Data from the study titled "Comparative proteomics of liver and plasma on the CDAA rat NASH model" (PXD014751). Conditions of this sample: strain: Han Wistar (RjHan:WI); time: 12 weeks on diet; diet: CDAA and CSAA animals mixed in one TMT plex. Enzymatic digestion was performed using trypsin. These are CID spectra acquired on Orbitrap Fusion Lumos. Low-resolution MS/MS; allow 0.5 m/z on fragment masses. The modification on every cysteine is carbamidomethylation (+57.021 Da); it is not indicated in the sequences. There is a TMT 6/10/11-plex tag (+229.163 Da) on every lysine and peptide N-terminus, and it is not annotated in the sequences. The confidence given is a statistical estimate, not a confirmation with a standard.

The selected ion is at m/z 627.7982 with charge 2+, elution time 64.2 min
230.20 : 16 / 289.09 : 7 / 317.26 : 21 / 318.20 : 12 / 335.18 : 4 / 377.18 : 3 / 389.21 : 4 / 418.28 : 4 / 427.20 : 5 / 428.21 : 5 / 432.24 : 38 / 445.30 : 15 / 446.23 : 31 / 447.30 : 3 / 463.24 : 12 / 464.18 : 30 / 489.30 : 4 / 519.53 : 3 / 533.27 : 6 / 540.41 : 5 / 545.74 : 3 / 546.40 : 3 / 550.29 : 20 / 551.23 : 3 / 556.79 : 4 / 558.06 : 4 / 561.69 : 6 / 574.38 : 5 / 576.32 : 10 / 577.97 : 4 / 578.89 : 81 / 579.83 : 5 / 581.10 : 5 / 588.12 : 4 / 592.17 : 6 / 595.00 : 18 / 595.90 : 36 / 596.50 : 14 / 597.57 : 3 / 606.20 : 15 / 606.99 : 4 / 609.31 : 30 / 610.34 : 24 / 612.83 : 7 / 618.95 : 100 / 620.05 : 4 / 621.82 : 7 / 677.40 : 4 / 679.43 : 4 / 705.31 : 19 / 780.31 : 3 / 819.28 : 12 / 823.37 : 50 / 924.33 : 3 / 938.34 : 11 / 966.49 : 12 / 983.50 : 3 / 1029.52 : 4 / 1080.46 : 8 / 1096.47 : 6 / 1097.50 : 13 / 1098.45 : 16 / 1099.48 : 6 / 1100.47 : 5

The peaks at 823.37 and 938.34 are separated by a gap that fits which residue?
Gap 114.97: aspartate (D), residue mass 115.03.

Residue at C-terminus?
Arginine (R).

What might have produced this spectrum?
SDGSENFNR, confident

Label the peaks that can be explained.
618.95: prec-H2O 2+, 823.37: y7, 432.24: b2, 317.26: b1, 550.29: y4, 705.31: b5, 819.28: b6, 966.49: b7, 938.34: y8, 576.32: b4, 1080.46: b8, 289.09: y2, 533.27: y4-NH3, 489.30: b3, 418.28: y3-H2O, 679.43: y5, 551.23: y4 M+1

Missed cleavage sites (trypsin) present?
Zero.

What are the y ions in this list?
y2, y4, y5, y7 and y8.

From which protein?
Fibrinogen-like protein 1 (Fgl1, Q5M8C6), residues 129 to 137.

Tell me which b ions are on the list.
b1, b2, b3, b4, b5, b6, b7 and b8.